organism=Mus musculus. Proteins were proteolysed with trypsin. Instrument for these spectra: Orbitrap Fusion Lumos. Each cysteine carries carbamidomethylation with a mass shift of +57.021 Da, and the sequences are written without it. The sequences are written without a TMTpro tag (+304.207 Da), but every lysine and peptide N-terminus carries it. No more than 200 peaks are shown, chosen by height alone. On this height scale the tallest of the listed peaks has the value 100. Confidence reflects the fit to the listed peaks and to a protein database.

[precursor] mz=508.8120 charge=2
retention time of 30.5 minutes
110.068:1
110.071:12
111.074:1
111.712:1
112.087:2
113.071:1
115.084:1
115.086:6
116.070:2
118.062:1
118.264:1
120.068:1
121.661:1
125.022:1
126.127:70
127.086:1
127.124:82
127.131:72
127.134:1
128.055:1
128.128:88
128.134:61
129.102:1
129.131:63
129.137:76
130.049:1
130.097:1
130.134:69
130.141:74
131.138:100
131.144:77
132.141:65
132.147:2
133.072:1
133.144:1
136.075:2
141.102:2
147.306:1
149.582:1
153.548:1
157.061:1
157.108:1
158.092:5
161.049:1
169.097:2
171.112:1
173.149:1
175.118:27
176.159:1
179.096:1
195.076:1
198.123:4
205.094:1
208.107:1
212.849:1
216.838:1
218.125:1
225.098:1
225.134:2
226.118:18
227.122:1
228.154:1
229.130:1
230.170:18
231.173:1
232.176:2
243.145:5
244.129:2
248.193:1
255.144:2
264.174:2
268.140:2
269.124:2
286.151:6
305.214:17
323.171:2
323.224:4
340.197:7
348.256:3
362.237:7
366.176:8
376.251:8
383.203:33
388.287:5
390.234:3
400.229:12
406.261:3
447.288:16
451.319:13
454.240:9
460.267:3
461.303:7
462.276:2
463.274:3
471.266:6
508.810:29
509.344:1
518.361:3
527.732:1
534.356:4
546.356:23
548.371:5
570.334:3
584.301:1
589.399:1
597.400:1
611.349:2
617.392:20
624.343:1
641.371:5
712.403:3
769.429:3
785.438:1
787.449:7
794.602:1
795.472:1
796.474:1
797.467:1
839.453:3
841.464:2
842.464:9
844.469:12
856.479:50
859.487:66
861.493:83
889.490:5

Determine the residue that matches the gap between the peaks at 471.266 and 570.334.
The residue mass of valine (V) is 99.068, which matches the gap of 99.068.

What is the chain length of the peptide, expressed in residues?
It has 7 residues.

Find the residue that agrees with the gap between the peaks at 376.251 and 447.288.
The peaks are 71.037 apart, matching alanine (A) with residue mass 71.037.

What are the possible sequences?
AAVAPQR
Posterior probability: 95%

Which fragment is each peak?
112.087	immonium R-NH3
126.127	reporter ion
127.124	reporter ion
127.131	reporter ion
127.134	reporter ion
128.128	reporter ion
128.134	reporter ion
129.131	reporter ion
129.137	reporter ion
130.134	reporter ion
130.141	reporter ion
131.138	reporter ion
131.144	reporter ion
132.141	reporter ion
132.147	reporter ion
133.144	reporter ion
157.108	y(1)-H2O
158.092	y(1)-NH3
175.118	y(1)
286.151	y(2)-NH3
305.214	intact tag
348.256	a(1)
376.251	b(1)
383.203	y(3)-NH3
400.229	y(3)
447.288	b(2)
454.240	y(4)-NH3
471.266	y(4)
508.810	p²⁺
518.361	a(3)
546.356	b(3)
570.334	y(5)
589.399	a(4)
617.392	b(4)
624.343	y(6)-NH3
641.371	y(6)